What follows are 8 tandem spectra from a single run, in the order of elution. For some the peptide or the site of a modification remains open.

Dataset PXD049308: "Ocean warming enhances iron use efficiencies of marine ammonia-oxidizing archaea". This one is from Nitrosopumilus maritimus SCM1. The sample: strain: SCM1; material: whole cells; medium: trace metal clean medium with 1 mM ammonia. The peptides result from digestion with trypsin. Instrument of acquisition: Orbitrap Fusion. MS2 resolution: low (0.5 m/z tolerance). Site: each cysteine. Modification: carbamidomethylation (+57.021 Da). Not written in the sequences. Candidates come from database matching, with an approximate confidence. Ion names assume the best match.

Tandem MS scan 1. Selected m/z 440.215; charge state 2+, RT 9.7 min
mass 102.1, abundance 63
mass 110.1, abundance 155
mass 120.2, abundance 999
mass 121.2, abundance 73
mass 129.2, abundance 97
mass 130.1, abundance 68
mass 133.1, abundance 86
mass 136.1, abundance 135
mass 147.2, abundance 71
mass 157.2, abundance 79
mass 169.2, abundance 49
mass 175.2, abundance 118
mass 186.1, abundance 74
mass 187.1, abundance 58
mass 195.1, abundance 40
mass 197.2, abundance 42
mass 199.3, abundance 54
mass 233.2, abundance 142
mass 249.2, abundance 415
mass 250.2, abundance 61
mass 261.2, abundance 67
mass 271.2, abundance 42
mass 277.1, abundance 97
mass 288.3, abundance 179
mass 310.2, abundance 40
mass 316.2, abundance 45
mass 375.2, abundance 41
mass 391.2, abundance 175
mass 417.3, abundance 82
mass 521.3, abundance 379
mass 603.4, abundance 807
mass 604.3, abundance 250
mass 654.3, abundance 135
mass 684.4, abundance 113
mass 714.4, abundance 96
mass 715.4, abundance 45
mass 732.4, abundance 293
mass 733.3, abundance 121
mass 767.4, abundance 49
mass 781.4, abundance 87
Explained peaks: {"175.2": "y1", "288.3": "y2", "417.3": "y3", "603.4": "y5", "732.4": "y6", "277.1": "b2", "157.2": "y1-H2O", "271.2": "y2-NH3", "714.4": "y6-H2O", "316.2": "b3-H2O", "249.2": "a2", "604.3": "y5 M+1", "733.3": "y6 M+1"}
Peptide call: FEGEELR, probability 0.99
Chemical formula: C38H58N10O14
Matched intensity: 44%
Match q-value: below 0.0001

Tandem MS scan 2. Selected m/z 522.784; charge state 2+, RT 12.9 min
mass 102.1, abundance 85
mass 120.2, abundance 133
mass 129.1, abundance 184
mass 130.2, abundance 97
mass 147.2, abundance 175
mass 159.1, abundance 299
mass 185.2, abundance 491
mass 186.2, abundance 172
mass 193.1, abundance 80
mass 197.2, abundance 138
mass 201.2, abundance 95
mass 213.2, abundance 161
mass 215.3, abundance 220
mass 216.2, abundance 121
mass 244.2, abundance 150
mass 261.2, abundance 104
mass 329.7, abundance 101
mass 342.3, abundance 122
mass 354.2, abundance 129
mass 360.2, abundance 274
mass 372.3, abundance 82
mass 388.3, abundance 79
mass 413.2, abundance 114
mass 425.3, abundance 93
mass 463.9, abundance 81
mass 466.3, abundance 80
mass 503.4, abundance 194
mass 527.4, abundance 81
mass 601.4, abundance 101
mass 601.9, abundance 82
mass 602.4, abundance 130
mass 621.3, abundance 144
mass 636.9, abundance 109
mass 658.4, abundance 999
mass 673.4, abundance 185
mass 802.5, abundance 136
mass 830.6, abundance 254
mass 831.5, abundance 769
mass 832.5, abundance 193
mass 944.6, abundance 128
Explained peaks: {"147.2": "y1", "261.2": "y2", "503.4": "y4", "602.4": "y5", "673.4": "y6", "802.5": "y7", "372.3": "b3", "129.1": "y1-H2O", "244.2": "y2-NH3", "354.2": "b3-H2O", "425.3": "b4-H2O", "102.1": "a1", "215.3": "a2"}
Peptide call: EIEAVIENK, probability 0.99
Chemical formula: C45H77N11O17
Matched intensity: 25%
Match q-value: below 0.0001

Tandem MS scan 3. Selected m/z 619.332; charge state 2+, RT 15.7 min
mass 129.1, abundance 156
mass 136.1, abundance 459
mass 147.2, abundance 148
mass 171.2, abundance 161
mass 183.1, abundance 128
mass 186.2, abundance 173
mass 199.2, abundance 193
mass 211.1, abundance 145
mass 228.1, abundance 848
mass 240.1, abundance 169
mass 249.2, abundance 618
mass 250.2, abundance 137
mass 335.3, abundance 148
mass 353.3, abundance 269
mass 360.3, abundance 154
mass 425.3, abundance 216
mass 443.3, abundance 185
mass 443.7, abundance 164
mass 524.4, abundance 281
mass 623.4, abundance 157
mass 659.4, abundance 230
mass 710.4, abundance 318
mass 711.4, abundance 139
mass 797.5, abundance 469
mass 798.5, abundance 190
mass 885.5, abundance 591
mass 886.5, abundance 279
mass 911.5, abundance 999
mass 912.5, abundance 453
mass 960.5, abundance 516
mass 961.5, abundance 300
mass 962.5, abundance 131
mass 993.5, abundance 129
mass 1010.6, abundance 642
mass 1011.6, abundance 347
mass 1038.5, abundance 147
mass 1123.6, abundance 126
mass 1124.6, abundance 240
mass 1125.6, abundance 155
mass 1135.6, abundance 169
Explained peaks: {"659.4": "y5", "885.5": "y7", "443.3": "y7 2+", "240.1": "b2", "353.3": "b3", "335.3": "b3-H2O", "886.5": "y7 M+1"}
Peptide call: (pyro)-QKLPEIQNER, probability 0.90
Chemical formula: C53H88N16O18
Matched intensity: 16%
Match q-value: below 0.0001

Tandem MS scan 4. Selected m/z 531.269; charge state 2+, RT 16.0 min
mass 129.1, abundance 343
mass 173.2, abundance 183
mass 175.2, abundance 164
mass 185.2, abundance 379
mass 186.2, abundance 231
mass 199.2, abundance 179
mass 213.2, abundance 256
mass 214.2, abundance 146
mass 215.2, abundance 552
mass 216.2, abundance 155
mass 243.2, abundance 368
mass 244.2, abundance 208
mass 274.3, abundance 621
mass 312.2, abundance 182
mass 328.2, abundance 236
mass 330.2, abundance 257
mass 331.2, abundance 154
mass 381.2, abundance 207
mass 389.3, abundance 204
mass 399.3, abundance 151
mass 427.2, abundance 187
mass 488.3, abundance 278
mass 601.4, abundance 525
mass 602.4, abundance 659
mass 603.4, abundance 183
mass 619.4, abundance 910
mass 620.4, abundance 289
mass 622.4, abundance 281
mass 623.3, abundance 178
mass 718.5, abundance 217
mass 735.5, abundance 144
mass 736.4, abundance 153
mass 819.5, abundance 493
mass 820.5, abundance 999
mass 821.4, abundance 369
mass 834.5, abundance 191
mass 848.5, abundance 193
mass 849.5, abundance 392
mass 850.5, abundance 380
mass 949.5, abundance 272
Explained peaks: {"175.2": "y1", "601.4": "y5", "819.5": "y7", "243.2": "b2", "330.2": "b3", "399.3": "y3-H2O", "312.2": "b3-H2O", "215.2": "a2"}
Peptide call: IESMPSIER, probability 0.99
Chemical formula: C44H76N12O16S
Matched intensity: 22%
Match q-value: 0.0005

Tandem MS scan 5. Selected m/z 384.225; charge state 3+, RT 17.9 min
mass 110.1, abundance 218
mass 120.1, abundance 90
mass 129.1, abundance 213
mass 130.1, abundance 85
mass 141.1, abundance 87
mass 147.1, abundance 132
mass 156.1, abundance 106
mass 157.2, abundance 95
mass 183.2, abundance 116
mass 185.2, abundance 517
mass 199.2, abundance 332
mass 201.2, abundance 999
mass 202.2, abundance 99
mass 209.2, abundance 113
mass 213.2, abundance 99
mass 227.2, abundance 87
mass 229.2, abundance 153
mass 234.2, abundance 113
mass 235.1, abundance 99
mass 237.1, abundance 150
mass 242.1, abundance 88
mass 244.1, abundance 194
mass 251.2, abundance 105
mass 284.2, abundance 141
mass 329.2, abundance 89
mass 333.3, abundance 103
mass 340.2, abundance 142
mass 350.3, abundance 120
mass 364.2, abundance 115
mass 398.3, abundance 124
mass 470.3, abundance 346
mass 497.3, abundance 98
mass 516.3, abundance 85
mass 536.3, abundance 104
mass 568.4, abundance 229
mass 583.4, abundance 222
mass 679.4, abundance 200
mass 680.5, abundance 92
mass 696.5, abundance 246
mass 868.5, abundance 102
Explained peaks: {"147.1": "y1", "284.2": "y2", "398.3": "y3", "497.3": "y4", "568.4": "y5", "696.5": "y6", "229.2": "b2", "583.4": "b5", "129.1": "y1-H2O", "679.4": "y6-NH3", "201.2": "a2", "110.1": "immonium H", "680.5": "y6-NH3 M+1"}
Peptide call: DLIIQAVNHK, probability 0.99
Chemical formula: C51H87N15O15
Matched intensity: 45%
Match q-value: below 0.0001

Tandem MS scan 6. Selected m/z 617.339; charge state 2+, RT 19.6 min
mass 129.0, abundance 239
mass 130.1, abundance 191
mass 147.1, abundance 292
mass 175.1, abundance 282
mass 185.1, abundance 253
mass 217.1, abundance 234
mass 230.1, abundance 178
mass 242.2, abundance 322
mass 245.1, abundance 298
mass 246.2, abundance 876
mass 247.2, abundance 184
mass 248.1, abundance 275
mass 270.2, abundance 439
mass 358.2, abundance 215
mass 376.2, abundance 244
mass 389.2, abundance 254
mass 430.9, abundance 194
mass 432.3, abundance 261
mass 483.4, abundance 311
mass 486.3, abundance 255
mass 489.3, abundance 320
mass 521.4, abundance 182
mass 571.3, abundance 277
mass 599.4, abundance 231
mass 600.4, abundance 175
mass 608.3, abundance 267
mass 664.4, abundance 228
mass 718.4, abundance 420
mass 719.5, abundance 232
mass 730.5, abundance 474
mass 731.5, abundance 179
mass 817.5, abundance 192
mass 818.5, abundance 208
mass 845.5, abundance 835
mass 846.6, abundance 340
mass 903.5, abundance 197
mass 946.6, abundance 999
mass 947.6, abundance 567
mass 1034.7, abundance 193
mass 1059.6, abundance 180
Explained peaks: {"248.1": "y2", "376.2": "y3", "489.3": "y4", "730.5": "y6", "845.5": "y7", "946.6": "y8", "1059.6": "y9", "175.1": "b2", "389.2": "b4", "230.1": "y2-H2O", "358.2": "y3-H2O", "521.4": "y9-H2O 2+", "270.2": "b3-H2O", "486.3": "b5-H2O", "147.1": "a2 or y1", "599.4": "y5-H2O or b6-H2O", "608.3": "prec-H2O 2+", "731.5": "y6 M+1", "846.6": "y7 M+1", "947.6": "y8 M+1"}
Peptide call: SSLTDIQIQTK, probability 0.99
Chemical formula: C52H92N14O20
Matched intensity: 56%
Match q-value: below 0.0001

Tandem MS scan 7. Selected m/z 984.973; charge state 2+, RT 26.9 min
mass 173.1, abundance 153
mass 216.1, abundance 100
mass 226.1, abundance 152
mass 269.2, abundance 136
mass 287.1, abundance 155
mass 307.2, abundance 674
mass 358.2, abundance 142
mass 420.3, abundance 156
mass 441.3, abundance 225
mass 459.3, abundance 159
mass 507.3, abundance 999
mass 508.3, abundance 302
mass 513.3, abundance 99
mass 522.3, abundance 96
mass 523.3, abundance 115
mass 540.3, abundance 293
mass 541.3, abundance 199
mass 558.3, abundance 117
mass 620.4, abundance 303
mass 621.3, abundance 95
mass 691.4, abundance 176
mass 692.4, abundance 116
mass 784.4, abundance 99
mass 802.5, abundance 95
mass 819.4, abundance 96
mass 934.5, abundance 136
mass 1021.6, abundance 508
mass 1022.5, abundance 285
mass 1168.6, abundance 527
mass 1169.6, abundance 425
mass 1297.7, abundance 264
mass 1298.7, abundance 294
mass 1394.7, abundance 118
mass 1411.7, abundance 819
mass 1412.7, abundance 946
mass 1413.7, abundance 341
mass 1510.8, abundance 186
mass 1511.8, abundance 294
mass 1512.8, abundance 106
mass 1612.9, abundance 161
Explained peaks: {"307.2": "y2", "420.3": "y3", "507.3": "y4", "620.4": "y5", "691.4": "y6", "819.4": "y7", "934.5": "y8", "1021.6": "y9", "1168.6": "y10", "1297.7": "y11", "1411.7": "y12", "1510.8": "y13", "173.1": "b2", "358.2": "b4", "459.3": "b5", "558.3": "b6", "802.5": "y7-NH3", "1394.7": "y12-NH3", "226.1": "b3-H2O", "441.3": "b5-H2O", "540.3": "b6-H2O", "784.4": "b8-NH3", "216.1": "a3", "508.3": "y4 M+1", "621.3": "y5 M+1", "1022.5": "y9 M+1", "1169.6": "y10 M+1"}
Peptide call: ATANTVNEFSDQAISICK, probability 0.99
Chemical formula: C82H133N23O31S
Matched intensity: 71%
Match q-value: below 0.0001

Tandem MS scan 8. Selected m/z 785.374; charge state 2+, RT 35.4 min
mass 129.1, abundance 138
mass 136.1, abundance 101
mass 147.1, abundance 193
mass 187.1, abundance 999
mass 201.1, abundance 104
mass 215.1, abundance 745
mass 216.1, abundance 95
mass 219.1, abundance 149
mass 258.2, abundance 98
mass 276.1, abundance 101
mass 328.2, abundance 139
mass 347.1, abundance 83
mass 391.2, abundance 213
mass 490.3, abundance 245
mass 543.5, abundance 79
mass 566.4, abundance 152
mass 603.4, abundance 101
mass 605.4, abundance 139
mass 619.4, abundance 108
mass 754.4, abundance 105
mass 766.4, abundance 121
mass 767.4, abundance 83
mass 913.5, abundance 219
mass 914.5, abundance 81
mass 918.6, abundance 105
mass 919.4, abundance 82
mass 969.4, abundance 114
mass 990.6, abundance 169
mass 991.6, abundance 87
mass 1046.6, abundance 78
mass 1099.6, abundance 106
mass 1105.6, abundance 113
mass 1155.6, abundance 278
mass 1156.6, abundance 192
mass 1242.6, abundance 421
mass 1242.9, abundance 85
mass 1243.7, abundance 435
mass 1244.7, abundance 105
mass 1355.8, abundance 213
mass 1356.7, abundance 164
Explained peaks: {"147.1": "y1", "913.5": "y7", "1099.6": "y8", "129.1": "b2", "914.5": "y7 M+1"}
Peptide call: AGRWWWEQGEHK, probability 0.80; else AGRWWWEQGHEK, probability 0.05
Two adjacent residues could be the other way round.